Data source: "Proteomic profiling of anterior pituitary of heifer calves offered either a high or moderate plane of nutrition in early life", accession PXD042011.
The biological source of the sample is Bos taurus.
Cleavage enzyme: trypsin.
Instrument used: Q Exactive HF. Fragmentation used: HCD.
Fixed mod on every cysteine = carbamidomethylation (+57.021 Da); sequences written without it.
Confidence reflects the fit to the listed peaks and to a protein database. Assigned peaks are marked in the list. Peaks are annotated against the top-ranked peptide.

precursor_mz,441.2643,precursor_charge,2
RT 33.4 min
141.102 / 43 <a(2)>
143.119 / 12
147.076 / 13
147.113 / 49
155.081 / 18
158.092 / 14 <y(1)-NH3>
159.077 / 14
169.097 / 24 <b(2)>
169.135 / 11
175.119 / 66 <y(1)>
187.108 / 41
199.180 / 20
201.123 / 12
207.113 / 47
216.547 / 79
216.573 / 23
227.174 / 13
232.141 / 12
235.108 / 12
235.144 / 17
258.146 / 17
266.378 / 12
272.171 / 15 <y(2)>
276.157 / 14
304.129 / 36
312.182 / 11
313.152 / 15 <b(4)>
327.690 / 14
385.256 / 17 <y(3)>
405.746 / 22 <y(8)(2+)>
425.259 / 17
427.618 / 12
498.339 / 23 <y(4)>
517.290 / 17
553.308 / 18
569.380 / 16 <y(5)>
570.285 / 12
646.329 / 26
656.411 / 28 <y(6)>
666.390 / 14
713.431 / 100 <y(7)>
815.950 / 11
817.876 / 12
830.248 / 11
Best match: APGSALLPR (confidence 99%)
Mods: none
Chemical formula: C39H68N12O11
Monoisotopic mass: 880.5131 Da
Precursor mass error: +1.1 ppm
Share of listed intensity explained: 37%
Bonds covered: 8 of 8
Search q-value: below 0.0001
Residues whose order the peaks leave open: none